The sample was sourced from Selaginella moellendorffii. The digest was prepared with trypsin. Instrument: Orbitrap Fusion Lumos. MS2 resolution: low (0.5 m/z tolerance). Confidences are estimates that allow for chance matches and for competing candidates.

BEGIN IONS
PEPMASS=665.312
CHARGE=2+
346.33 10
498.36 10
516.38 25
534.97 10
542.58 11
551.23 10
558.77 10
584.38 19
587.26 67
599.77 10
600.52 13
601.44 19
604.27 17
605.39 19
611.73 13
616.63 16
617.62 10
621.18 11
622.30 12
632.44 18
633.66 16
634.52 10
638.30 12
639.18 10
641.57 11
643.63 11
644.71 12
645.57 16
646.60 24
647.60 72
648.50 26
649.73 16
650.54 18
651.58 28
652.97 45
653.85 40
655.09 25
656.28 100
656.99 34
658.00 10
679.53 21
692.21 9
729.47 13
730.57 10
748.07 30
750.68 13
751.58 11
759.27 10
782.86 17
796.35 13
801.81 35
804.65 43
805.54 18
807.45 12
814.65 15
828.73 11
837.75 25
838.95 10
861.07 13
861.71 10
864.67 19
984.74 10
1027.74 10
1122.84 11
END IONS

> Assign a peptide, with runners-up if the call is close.
SGASYNAYGINGR, very strong

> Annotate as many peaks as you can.
y3: 346.33
y5: 516.38
y6: 679.53
y7: 750.68
y8: 864.67
y9: 1027.74
b7: 651.58
b8: 814.65
b10: 984.74
y5-H2O: 498.36
parent-H2O++: 656.28

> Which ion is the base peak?
Assignment for m/z 656.28: parent-H2O++, i.e. the whole peptide after loss of water.

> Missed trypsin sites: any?
It has none.

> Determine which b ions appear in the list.
b7, b8 and b10.

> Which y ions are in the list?
y3, y5, y6, y7, y8 and y9.